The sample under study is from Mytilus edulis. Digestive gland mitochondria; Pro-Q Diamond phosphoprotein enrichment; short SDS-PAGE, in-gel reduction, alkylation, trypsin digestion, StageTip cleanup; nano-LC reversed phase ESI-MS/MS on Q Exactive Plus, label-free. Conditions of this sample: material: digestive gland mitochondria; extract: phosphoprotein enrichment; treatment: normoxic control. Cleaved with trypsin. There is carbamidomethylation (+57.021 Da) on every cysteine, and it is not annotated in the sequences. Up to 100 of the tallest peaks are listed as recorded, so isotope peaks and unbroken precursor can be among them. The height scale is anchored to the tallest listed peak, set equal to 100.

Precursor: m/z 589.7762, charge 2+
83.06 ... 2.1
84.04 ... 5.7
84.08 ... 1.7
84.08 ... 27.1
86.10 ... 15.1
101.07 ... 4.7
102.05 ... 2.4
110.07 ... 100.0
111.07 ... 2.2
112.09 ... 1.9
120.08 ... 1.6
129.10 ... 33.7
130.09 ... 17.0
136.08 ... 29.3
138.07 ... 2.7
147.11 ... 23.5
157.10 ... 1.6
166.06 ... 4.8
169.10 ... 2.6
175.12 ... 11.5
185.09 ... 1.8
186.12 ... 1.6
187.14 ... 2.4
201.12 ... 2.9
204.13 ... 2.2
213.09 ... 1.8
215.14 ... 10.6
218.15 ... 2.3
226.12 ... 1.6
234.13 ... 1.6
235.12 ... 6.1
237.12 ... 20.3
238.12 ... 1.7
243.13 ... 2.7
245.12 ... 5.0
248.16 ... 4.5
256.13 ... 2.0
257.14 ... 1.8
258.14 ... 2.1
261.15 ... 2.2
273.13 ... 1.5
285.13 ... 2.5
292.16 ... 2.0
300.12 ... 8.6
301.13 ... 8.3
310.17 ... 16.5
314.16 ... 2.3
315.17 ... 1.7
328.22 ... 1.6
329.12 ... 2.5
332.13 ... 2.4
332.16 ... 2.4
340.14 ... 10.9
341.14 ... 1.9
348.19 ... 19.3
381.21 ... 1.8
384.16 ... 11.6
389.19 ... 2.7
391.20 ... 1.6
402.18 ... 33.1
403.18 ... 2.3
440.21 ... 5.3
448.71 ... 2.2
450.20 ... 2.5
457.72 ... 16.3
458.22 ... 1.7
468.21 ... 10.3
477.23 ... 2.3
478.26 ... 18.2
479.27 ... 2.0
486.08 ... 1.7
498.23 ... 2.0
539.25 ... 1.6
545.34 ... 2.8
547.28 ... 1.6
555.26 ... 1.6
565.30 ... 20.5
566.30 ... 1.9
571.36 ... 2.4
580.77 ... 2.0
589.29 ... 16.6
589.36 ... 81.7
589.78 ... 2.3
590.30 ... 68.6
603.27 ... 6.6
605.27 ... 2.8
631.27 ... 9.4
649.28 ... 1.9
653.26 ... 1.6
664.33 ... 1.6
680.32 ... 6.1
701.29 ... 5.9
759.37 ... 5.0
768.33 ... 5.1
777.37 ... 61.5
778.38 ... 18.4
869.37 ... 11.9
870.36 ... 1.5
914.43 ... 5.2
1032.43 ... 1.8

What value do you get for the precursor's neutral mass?
In daltons, 1177.538, from (m/z − 1.00728) × 2.

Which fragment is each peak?
147.11 y1 +K, 310.17 y2 +Y, 381.21 y3 +A, 478.26 y4 +P, 565.30 y5 +S, 680.32 y6 +D, 777.37 y7 +P, 389.19 y7^2, 914.43 y8 +H, 457.72 y8^2, 539.25 y9^2 +Y, 402.18 b3 +TYH, 701.29 b6 +PDS, 869.37 b8 +PA, 1032.43 b9 +Y, 129.10 y1-H2O, 130.09 y1-NH3, 292.16 y2-H2O, 547.28 y5-H2O, 759.37 y7-H2O, 448.71 y8-H2O^2, 384.16 b3-H2O, 237.12 a2, 580.77 precursor-H2O^2, 157.10 int. SP-CO, 169.10 int. PA, 185.09 int. SP, 213.09 int. PD, 235.12 int. HP, 256.13 int. SPA, 273.13 int. YH-CO, 300.12 int. PDS, 301.13 int. YH, 468.21 int. PDSPA, 631.27 int. PDSPAY, 84.08 imm(K-NH3), 110.07 imm(H), 136.08 imm(Y), 111.07 imm(H) isotope, 403.18 b3 isotope, 458.22 y8^2 isotope, 479.27 y4 isotope, 566.30 y5 isotope, 778.38 y7 isotope

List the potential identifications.
TYHPDSPAYK - 0.99

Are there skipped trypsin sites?
No, none.